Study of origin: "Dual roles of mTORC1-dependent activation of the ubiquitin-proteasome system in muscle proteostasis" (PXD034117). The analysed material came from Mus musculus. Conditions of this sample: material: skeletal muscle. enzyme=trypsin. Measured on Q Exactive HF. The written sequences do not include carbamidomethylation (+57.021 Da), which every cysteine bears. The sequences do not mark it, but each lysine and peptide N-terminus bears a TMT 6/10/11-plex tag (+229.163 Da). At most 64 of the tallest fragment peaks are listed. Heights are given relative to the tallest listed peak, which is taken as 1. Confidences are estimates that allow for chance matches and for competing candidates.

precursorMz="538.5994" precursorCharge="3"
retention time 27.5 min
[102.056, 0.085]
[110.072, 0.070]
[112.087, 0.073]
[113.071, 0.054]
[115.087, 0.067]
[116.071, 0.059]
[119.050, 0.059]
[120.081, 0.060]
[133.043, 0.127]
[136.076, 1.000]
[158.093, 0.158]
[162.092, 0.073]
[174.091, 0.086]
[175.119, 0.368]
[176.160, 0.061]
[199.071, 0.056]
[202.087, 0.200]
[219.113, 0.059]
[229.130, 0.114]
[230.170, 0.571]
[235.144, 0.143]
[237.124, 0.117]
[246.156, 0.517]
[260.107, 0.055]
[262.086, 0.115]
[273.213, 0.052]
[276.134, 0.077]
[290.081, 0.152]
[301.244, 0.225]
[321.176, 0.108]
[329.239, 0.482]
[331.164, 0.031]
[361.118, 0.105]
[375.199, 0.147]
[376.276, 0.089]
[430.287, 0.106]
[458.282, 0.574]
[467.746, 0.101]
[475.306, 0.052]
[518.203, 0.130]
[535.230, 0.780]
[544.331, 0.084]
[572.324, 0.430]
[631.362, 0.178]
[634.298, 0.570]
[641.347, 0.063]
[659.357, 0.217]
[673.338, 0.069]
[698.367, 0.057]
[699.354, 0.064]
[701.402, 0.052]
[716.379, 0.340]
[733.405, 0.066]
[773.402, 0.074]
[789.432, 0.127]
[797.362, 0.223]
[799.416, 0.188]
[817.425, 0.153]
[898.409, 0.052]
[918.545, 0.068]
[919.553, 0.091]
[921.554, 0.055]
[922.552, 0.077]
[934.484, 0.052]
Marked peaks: 175.119: y1 +R | 246.156: y2 +A | 375.199: y3 +E | 535.230: y4 +C | 634.298: y5 +V | 797.362: y6 +Y | 898.409: y7 +T | 329.239: b1 +V | 458.282: b2 +E | 572.324: b3 +N | 659.357: b4 +S | 716.379: b5 +G | 817.425: b6 +T | 158.093: y1-NH3 | 229.130: y2-NH3 | 518.203: y4-NH3 | 641.347: b4-H2O | 698.367: b5-H2O | 699.354: b5-NH3 | 799.416: b6-H2O | 301.244: a1 | 430.287: a2 | 544.331: a3 | 631.362: a4 | 789.432: a6 | 260.107: int. VC | 262.086: int. CE-CO | 290.081: int. CE | 361.118: int. CEA | 102.056: imm E | 112.087: imm R-NH3 | 133.043: imm C(cam) | 136.076: imm Y | 230.170: tag ion
Plausible peptides:
1) VENSGTYVCEAR, 0.99
Mass error: +2.8 ppm
Intensity explained: 79%
Bond coverage: 11 of 11
From protein: Titin (Ttn, A2ASS6)
Protein positions: 5814-5825
Taxon: Mus musculus
Residues whose order the peaks leave open: none